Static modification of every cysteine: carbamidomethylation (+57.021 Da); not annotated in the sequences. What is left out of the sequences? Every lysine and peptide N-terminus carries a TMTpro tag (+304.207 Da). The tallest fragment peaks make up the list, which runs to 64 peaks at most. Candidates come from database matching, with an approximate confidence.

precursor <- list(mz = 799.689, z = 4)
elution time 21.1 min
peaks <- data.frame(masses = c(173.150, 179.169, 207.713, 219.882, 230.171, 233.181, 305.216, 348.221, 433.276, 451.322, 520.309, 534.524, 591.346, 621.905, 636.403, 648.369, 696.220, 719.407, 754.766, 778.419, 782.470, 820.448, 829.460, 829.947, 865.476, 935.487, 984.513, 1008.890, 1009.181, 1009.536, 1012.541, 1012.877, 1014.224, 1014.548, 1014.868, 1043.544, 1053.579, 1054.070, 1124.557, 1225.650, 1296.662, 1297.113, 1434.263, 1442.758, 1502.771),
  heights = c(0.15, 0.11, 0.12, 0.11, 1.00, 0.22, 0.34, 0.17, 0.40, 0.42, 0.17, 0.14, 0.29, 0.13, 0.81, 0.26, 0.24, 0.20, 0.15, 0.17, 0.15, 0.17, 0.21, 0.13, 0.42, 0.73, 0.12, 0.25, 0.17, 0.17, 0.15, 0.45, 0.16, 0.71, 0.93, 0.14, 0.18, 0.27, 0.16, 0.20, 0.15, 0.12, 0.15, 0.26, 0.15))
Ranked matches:
* QSAGATNGKDKTSGDNDGQK 99%
Elemental formula: C108[13C]28H227N31[15N]8O47
Observed mass: 3194.727 Da
Order not shown by the fragments: G8-D10, K11-T12, S13-D15, N16-D17, G18-Q19
Peak identities: 305.22 -> cleaved tag | 433.28 -> b1 | 451.32 -> y1 | 520.31 -> b2 | 591.35 -> b3 | 636.40 -> y3 | 648.37 -> b4 | 719.41 -> b5 | 754.77 -> y13³⁺ | 820.45 -> b6 | 829.46 -> y10²⁺ | 865.48 -> y5 | 1124.56 -> y8

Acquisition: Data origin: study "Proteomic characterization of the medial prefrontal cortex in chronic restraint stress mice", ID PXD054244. Sampled organism(s): Mus musculus. The sample: material: medial prefrontal cortex. The sample was digested using trypsin. For these measurements the instrument was Orbitrap Fusion Lumos.